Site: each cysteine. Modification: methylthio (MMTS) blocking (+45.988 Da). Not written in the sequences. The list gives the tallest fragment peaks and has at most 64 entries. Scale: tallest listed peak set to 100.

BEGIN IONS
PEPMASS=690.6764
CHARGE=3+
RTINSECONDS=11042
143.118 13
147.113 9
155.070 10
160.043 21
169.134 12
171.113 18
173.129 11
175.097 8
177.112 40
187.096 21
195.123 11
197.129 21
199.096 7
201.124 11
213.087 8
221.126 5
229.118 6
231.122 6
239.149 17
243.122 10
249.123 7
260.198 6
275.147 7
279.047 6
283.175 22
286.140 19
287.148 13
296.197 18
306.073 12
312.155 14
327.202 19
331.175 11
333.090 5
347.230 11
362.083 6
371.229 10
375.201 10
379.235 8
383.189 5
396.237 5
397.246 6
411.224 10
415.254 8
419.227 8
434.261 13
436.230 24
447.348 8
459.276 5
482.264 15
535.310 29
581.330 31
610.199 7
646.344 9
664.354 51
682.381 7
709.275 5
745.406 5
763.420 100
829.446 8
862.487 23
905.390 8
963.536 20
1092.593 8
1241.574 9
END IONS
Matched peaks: y1 +K 147.113; y2 +L 260.198; y3 +S 347.230; y4 +S 434.261; y5 +T 535.310; y6 +E 664.354; y7 +V 763.420; y8 +V 862.487; y9 +T 963.536; y11 +CE 1241.574; b2 +VA 171.113; b3 +D 286.140; b4 +P 383.189; b5 +V 482.264; b6 +V 581.330; b7 +T 682.381; b8 +F 829.446; y6-H2O 646.344; y7-H2O 745.406; a2 143.118; int PV-CO 169.134; int VT-CO 173.129; int PV 197.129; int VT 201.124; int DP 213.087; int VE 229.118; int TF 249.123; int CE 279.047; int PVV 296.197; int DPV 312.155; int PVVT 397.246; int DPVV 411.224
Leading candidate: VADPVVTFCETVVETSSLK
Posterior probability: 99%
PTMs: only the fixed ones
Matched intensity: 59%
Cleavages seen: 16 of 18
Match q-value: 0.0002
Organism: Homo sapiens
Measured neutral mass: 2069.007 Da

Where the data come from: The sample originates from Homo sapiens. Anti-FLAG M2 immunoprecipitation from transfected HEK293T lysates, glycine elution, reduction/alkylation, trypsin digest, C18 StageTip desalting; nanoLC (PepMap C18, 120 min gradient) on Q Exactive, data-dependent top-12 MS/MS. Recorded for this sample: strain: HEK293T; material: cells (anti-FLAG immunoprecipitate); time: 48 h after transfection. The enzyme used for digestion was trypsin. Instrument: Q Exactive; fragmentation: HCD.